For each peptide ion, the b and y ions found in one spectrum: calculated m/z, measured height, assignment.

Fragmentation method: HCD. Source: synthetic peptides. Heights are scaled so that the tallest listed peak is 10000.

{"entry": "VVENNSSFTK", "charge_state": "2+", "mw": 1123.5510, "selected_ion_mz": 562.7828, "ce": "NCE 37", "peak_list": [[147.113,2500,"y1"],[199.144,7202,"b2"],[248.160,3501,"y2"],[328.187,400,"b3"],[395.229,3501,"y3"],[482.261,3301,"y4"],[569.293,3101,"y5"],[683.336,2800,"y6"],[797.379,4800,"y7"],[926.421,10000,"y8"],[1025.490,2300,"y9"]]}

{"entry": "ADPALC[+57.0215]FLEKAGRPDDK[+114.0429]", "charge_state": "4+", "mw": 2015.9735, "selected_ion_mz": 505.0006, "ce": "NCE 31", "peak_list": [[187.071,4199,"b2"],[261.156,700,"y1"],[284.124,600,"b3"],[355.161,300,"b4"],[376.183,400,"y2"],[436.715,200,"y7++"],[468.245,200,"b5"],[500.762,500,"y8++"],[554.947,300,"y13+++"],[565.283,500,"y9++"],[573.287,10000,"b10++"],[578.626,200,"y14+++"],[588.262,400,"y4"],[610.977,4500,"y15+++"],[621.826,400,"y10++"],[695.360,1100,"y11++"],[744.363,700,"y5"],[775.375,3301,"y12++"],[801.385,900,"y6"],[831.917,2600,"y13++"],[867.436,2000,"y14++"],[872.422,1100,"y7"],[1000.517,500,"y8"],[1129.560,400,"y9"],[1242.644,100,"y10"]]}

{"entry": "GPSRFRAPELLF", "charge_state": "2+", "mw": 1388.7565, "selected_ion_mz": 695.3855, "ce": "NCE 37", "peak_list": [[155.081,750,"b2"],[166.086,4250,"y1"],[242.114,375,"b3"],[279.170,2250,"y2"],[351.196,2000,"b6++"],[386.714,375,"b7++"],[398.215,1000,"b4"],[435.241,500,"b8++"],[499.762,10000,"b9++"],[521.297,500,"y4"],[545.283,375,"b5"],[556.304,3625,"b10++"],[612.846,2876,"b11++"],[701.384,625,"b6"],[845.488,625,"y7"],[992.556,1750,"y8"],[1111.601,500,"b10"]]}

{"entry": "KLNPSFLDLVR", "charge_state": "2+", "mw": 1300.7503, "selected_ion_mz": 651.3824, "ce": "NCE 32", "peak_list": [[175.119,1500,"y1"],[242.186,1200,"b2"],[274.187,400,"y2"],[356.229,2100,"b3"],[387.271,2700,"y3"],[473.771,1600,"y8++"],[502.298,900,"y4"],[530.793,600,"y9++"],[615.382,1100,"y5"],[687.382,100,"b6"],[762.451,1100,"y6"],[849.483,1400,"y7"],[915.493,600,"b8"],[946.536,10000,"y8"],[1028.578,100,"b9"],[1060.579,5098,"y9"],[1173.663,2300,"y10"]]}

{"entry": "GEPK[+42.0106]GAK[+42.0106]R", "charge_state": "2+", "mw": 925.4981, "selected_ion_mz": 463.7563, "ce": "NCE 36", "peak_list": [[175.119,900,"y1"],[187.071,1000,"b2"],[322.198,700,"y5++"],[345.224,300,"y2"],[370.724,10000,"y6++"],[416.262,400,"y3"],[473.283,7100,"y4"],[643.389,4900,"y5"],[740.441,5498,"y6"]]}

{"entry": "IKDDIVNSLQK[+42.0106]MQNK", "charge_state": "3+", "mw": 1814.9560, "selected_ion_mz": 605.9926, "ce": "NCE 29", "peak_list": [[147.113,1100,"y1"],[242.186,800,"b2"],[261.156,3000,"y2"],[345.684,700,"y5++"],[357.213,400,"b3"],[389.214,2000,"y3"],[399.721,600,"b7++"],[409.713,1200,"y6++"],[443.237,1600,"b8++"],[466.255,700,"y7++"],[472.240,1700,"b4"],[499.779,100,"b9++"],[509.771,100,"y8++"],[520.255,5298,"y4"],[585.324,2800,"b5"],[648.862,400,"b11++"],[684.393,3101,"b6"],[690.360,7998,"y5"],[798.436,1899,"b7"],[818.419,10000,"y6"],[851.943,300,"y14++"],[885.468,4099,"b8"],[931.503,1700,"y7"],[998.552,1000,"b9"],[1018.535,1200,"y8"],[1126.610,700,"b10"],[1132.578,800,"y9"]]}

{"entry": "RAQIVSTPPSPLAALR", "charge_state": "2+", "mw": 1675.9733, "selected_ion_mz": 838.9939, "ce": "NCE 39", "peak_list": [[175.119,9102,"y1"],[228.146,1000,"b2"],[288.203,1000,"y2"],[356.204,1000,"b3"],[430.277,1000,"y4"],[461.279,1000,"y9++"],[469.288,1300,"b4"],[519.291,800,"b10++"],[567.817,800,"b11++"],[568.357,1200,"b5"],[624.359,1000,"b12++"],[640.414,1100,"y6"],[655.389,1500,"b6"],[727.446,600,"y7"],[756.436,7100,"b7"],[824.499,2500,"y8"],[853.489,600,"b8"],[921.552,10000,"y9"],[1022.599,2200,"y10"],[1037.574,4900,"b10"],[1109.631,4700,"y11"],[1208.700,4299,"y12"],[1318.748,800,"b13"],[1321.784,1400,"y13"],[1389.785,700,"b14"],[1449.842,1400,"y14"],[1520.880,1801,"y15"]]}

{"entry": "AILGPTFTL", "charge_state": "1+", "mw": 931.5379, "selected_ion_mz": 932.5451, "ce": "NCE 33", "peak_list": [[185.128,5200,"b2"],[233.150,3201,"y2"],[298.213,1400,"b3"],[355.234,2700,"b4"],[380.218,3201,"y3"],[452.287,300,"b5"],[481.266,500,"y4"],[553.334,1200,"b6"],[578.318,10000,"y5"],[635.340,4299,"y6"],[700.403,600,"b7"],[748.424,2000,"y7"],[801.451,400,"b8"],[861.508,200,"y8"]]}

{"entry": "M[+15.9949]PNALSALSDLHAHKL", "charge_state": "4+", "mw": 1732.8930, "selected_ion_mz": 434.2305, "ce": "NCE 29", "peak_list": [[132.102,1100,"y1"],[234.650,100,"y4++"],[245.095,2200,"b2"],[260.197,2200,"y2"],[303.180,600,"y5++"],[345.198,300,"y9+++"],[359.138,1400,"b3"],[359.722,1500,"y6++"],[397.256,1300,"y3"],[417.235,900,"y7++"],[430.175,10000,"b4"],[460.751,8101,"y8++"],[468.293,1100,"y4"],[517.293,6699,"y9++"],[543.260,1899,"b5"],[552.812,2800,"y10++"],[596.328,3501,"y11++"],[605.352,1300,"y5"],[630.292,700,"b6"],[701.329,300,"b7"],[718.436,1000,"y6"],[833.463,700,"y7"],[920.495,2200,"y8"],[1033.579,400,"y9"]]}

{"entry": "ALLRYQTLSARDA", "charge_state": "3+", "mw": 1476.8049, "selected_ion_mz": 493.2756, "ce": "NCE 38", "peak_list": [[181.095,200,"y3++"],[185.128,1899,"b2"],[205.082,300,"y2"],[227.660,100,"b4++"],[361.183,600,"y3"],[373.221,100,"b6++"],[432.220,1700,"y4"],[454.314,900,"b4"],[519.252,10000,"y5"],[590.807,1200,"y10++"],[617.377,500,"b5"],[632.336,2600,"y6"],[647.349,8701,"y11++"],[694.886,400,"b12++"],[703.891,1200,"y12++"],[733.384,1899,"y7"],[745.436,1100,"b6"],[846.483,1100,"b7"],[861.442,400,"y8"],[1024.506,800,"y9"]]}

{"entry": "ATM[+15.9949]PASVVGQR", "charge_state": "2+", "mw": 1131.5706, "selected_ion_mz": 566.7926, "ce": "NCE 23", "peak_list": [[173.092,200,"b2"],[320.127,1600,"b3"],[360.199,500,"y3"],[407.233,300,"y8++"],[459.267,500,"y4"],[480.750,4500,"y9++"],[488.217,300,"b5"],[531.274,500,"y10++"],[575.249,100,"b6"],[645.368,700,"y6"],[674.318,200,"b7"],[716.405,200,"y7"],[773.386,200,"b8"],[813.458,10000,"y8"],[960.493,300,"y9"]]}

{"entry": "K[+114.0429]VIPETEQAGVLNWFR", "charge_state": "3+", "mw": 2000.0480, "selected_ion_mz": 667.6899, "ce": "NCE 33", "peak_list": [[175.119,1600,"y1"],[322.187,1100,"y2"],[342.214,1000,"b2"],[455.298,5400,"b3"],[508.267,1400,"y3"],[520.275,500,"b8++"],[555.793,400,"b9++"],[584.304,500,"b10++"],[622.310,4099,"y4"],[681.393,1899,"b5"],[735.394,6699,"y5"],[782.441,2000,"b6"],[834.462,1700,"y6"],[891.484,10000,"y7"],[911.483,2400,"b7"],[962.521,5498,"y8"],[1039.542,700,"b8"],[1090.579,2200,"y9"],[1167.600,1100,"b10"],[1266.669,700,"b11"]]}

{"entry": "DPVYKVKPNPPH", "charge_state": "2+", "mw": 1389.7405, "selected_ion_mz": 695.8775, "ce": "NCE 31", "peak_list": [[156.077,4299,"y1"],[213.087,1200,"b2"],[253.130,1400,"y2"],[312.155,3000,"b3"],[350.182,5698,"y3"],[475.219,1200,"b4"],[540.303,1899,"y9++"],[561.278,2200,"y5"],[589.838,800,"y10++"],[603.314,500,"b5"],[618.343,300,"b11++"],[638.364,10000,"y11++"],[689.373,1899,"y6"],[702.382,1300,"b6"],[788.441,2000,"y7"],[830.477,500,"b7"],[916.536,2200,"y8"],[927.530,500,"b8"],[1041.573,1200,"b9"],[1079.600,2300,"y9"],[1178.668,300,"y10"]]}